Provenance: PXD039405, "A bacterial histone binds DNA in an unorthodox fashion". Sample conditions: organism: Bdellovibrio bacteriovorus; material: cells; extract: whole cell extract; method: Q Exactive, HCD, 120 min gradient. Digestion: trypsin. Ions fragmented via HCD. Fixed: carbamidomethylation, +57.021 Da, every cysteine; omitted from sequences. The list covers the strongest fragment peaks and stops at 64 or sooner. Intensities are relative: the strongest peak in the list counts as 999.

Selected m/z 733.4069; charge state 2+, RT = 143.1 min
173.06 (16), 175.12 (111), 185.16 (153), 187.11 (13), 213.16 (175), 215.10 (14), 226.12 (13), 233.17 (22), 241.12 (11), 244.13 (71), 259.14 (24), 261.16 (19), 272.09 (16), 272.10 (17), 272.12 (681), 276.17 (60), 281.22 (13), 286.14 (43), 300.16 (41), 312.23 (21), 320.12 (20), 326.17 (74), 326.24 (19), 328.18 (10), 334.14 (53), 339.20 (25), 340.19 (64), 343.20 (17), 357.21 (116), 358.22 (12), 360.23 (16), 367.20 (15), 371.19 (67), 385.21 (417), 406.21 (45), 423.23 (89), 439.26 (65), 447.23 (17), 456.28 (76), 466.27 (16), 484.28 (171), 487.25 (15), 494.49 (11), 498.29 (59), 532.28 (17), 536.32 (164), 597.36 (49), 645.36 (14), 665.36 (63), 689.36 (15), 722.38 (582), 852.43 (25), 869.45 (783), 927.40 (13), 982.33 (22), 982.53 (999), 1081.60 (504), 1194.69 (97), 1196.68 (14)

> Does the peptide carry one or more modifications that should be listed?
None to report.

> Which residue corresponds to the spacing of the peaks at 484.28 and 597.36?
Gap of 113.08 observed, consistent with residue mass 113.08 for leucine or isoleucine (L/I).

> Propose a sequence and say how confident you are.
GDVLVLFGELFTR (0.99)

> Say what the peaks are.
{"y1+": 175.12, "y2+": 276.17, "y3+": 423.23, "y4+": 536.32, "y5+": 665.36, "y6+": 722.38, "y7+": 869.45, "y8+": 982.53, "y9+": 1081.60, "y10+": 1194.69, "b2+": 173.06, "b3+": 272.12, "b4+": 385.21, "b5+": 484.28, "b6+": 597.36, "y2-NH3+": 259.14, "y3-NH3+": 406.21, "y7-NH3+": 852.43, "b4-H2O+": 367.20, "b5-H2O+": 466.27, "a3+": 244.13, "a4+": 357.21, "a5+": 456.28, "internal VL-CO": 185.16, "internal DV-CO": 187.11, "internal VL": 213.16, "internal DV": 215.10, "internal LF-CO": 233.17, "internal LF": 261.16, "internal GEL": 300.16, "internal VLV": 312.23, "internal LVL": 326.24, "internal FGE": 334.14, "internal VLF": 360.23, "internal LFGE": 447.23}

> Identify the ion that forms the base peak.
Peak at m/z 982.53, assigned y8+: the last 8 residues (LFGELFTR), charge 1+.

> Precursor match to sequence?
The deviation from the calculated m/z of 733.4061 is +1.1 ppm.

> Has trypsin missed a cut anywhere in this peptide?
Missed sites: 0.

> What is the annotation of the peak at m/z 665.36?
The ion observed at m/z 665.36 is y5+. It represents the last 5 residues (ELFTR), charge 1+.